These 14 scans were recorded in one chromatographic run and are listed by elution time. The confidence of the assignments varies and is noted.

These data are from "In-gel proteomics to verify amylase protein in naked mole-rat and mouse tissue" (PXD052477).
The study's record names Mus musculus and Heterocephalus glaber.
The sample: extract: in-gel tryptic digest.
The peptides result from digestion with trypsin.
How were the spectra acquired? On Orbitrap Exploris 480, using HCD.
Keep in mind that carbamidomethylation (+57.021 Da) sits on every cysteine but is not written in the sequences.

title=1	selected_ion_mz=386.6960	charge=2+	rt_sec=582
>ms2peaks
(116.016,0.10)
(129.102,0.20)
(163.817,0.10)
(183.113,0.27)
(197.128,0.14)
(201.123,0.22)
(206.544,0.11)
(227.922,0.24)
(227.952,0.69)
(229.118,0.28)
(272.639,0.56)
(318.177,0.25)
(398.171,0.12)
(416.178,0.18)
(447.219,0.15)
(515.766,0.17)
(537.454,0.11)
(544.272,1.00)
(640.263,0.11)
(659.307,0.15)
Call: IDPEGNK, 85%
Fragment assignments:
* 129.10 = y1-H2O
* 201.12 = a2
* 229.12 = b2
* 272.64 = y5^2+
* 318.18 = y3
* 447.22 = y4
* 544.27 = y5

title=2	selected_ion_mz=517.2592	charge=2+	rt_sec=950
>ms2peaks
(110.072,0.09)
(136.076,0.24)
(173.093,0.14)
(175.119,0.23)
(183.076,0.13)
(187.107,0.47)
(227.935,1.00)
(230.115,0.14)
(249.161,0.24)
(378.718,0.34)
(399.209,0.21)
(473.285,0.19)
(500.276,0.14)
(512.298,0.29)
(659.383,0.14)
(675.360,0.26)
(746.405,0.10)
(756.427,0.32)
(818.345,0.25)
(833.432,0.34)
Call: EASAYLHSR, 98%
Fragment assignments:
* 110.07 = imm H
* 136.08 = imm Y
* 173.09 = a2
* 175.12 = y1
* 183.08 = b2-H2O
* 230.12 = internal ASA
* 399.21 = y3
* 512.30 = y4
* 675.36 = y5
* 746.41 = y6
* 833.43 = y7

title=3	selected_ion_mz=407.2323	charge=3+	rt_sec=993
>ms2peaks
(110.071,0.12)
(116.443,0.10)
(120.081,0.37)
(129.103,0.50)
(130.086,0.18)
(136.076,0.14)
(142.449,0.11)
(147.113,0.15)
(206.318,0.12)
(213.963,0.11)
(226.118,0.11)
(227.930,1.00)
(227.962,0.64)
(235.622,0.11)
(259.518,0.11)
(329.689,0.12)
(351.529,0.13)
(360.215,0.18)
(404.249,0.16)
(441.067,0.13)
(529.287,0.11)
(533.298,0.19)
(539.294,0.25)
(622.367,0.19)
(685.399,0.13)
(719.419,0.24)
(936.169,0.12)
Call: no confident match

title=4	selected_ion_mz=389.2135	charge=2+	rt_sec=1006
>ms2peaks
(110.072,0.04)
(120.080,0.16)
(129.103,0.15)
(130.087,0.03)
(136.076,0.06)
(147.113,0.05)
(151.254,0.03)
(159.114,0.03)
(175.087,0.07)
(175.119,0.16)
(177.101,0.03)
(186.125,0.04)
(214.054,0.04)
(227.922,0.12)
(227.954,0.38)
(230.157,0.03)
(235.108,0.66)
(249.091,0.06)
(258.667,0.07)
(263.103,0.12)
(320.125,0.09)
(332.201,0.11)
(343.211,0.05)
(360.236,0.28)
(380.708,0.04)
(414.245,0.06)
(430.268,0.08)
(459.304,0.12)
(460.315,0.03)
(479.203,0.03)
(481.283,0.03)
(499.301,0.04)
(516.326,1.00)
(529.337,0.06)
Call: unknown

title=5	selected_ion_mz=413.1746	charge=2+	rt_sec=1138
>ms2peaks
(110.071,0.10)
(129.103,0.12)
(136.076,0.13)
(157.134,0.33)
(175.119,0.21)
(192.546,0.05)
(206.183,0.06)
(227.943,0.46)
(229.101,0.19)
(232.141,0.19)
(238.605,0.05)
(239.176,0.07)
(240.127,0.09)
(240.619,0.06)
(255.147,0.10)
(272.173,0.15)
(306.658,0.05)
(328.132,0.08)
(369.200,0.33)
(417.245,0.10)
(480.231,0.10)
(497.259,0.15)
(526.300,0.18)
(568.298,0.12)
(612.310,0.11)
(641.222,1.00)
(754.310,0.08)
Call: not identified

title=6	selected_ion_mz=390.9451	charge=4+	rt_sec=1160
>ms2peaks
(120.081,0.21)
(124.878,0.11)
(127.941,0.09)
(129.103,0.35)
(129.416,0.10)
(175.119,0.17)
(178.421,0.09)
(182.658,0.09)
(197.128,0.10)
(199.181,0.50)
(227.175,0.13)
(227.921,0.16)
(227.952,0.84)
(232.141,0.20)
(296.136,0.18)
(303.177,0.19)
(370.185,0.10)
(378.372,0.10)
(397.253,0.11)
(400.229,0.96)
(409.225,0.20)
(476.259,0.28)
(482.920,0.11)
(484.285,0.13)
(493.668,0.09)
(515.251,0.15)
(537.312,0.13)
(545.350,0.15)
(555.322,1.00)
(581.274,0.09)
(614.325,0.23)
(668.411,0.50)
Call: none found

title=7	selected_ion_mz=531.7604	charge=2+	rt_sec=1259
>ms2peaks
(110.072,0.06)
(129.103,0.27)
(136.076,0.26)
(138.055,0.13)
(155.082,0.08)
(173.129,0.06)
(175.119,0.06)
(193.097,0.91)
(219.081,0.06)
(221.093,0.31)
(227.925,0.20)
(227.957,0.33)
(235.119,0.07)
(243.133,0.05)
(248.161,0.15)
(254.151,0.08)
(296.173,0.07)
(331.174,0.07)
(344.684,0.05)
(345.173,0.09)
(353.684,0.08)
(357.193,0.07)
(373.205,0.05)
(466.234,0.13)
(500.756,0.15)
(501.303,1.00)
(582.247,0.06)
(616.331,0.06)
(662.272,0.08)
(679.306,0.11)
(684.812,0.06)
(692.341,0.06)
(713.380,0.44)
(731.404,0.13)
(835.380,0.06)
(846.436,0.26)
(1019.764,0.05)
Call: GYEPDPGVTK, 90%
Fragment assignments:
* 129.10 = y1-H2O
* 136.08 = imm Y
* 155.08 = internal PG
* 193.10 = a2
* 221.09 = b2
* 248.16 = y2
* 254.15 = internal PGV
* 357.19 = y7^2+
* 501.30 = y5
* 616.33 = y6
* 713.38 = y7

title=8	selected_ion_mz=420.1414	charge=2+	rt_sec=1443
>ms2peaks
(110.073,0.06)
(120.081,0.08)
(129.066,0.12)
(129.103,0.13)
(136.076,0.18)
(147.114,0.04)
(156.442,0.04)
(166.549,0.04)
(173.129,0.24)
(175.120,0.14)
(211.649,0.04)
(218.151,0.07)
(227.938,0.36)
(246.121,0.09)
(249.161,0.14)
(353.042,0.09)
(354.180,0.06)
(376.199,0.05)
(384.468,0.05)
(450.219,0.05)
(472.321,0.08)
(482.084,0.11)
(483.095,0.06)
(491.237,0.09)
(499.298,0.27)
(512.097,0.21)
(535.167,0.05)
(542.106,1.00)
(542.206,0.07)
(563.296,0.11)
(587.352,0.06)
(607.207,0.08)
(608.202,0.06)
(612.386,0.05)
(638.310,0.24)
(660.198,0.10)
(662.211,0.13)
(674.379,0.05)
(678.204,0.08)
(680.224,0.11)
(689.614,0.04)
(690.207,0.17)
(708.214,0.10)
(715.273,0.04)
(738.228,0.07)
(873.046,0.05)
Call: unassigned

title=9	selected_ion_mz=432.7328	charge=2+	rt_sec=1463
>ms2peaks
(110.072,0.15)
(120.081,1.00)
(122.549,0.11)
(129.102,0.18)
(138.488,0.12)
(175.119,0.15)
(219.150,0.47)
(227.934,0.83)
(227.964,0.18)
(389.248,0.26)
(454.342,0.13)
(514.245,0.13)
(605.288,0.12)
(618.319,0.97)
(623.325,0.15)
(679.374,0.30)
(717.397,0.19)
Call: FVNDTLR, 85%
Fragment assignments:
* 120.08 = imm F
* 175.12 = y1
* 219.15 = a2
* 389.25 = y3
* 618.32 = y5
* 717.40 = y6

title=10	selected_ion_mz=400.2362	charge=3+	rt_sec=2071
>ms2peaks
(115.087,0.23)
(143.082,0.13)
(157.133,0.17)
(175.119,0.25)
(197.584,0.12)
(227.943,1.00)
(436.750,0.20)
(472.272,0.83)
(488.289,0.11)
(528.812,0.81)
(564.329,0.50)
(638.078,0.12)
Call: AALAIRDLAER, 99%
Fragment assignments:
* 115.09 = a2
* 143.08 = b2
* 175.12 = y1
* 436.75 = y7^2+
* 472.27 = y8^2+
* 488.29 = y4
* 528.81 = y9^2+
* 564.33 = y10^2+

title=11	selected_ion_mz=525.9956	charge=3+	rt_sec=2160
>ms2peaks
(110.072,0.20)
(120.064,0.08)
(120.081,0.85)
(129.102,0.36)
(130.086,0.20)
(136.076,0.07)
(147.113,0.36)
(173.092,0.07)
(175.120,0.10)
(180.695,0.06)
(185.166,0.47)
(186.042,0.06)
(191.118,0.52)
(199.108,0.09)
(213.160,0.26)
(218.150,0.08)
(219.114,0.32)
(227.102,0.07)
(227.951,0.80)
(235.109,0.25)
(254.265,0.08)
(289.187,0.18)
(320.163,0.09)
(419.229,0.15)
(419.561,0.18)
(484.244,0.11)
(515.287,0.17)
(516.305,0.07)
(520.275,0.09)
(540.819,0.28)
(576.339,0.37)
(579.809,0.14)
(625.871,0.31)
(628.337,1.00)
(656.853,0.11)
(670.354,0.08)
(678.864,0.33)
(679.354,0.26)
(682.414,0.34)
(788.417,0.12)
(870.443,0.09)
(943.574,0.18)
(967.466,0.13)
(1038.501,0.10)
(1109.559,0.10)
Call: VLIVAHGNSLRGIVK, 90%
Fragment assignments:
* 110.07 = imm H
* 129.10 = y1-H2O
* 130.09 = y1-NH3
* 147.11 = y1
* 185.17 = a2
* 213.16 = b2
* 540.82 = y10^2+
* 576.34 = y11^2+
* 625.87 = y12^2+
* 682.41 = y13^2+
* 943.57 = y9

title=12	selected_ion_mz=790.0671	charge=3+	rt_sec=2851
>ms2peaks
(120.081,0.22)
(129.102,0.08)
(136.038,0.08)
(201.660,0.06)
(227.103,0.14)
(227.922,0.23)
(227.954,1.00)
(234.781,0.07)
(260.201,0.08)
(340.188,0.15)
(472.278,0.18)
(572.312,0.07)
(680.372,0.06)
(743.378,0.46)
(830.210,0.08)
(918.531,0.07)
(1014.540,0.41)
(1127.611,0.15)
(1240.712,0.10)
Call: unknown

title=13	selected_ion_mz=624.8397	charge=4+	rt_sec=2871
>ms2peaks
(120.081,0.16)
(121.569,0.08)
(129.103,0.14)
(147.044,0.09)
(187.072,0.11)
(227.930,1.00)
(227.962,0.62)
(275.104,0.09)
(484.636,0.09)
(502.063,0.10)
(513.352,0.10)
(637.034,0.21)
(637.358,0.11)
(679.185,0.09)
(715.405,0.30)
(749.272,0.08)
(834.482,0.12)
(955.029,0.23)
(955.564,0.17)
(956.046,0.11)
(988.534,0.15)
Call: VSQDASPGSPLEKLVSSVSDLPKR, 60%
Fragment assignments:
* 513.35 = y4
* 637.03 = y18^3+
* 715.41 = y6
* 834.48 = y15^2+
* 955.03 = y18^2+
* 988.53 = y9

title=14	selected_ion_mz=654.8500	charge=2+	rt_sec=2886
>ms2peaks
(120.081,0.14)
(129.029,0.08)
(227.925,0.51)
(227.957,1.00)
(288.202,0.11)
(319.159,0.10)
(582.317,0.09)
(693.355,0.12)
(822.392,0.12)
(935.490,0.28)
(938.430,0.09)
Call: LLM(ox)LENFIDGK, 90%
Fragment assignments:
* 120.08 = imm F
* 319.16 = y3
* 693.36 = y6
* 822.39 = y7
* 935.49 = y8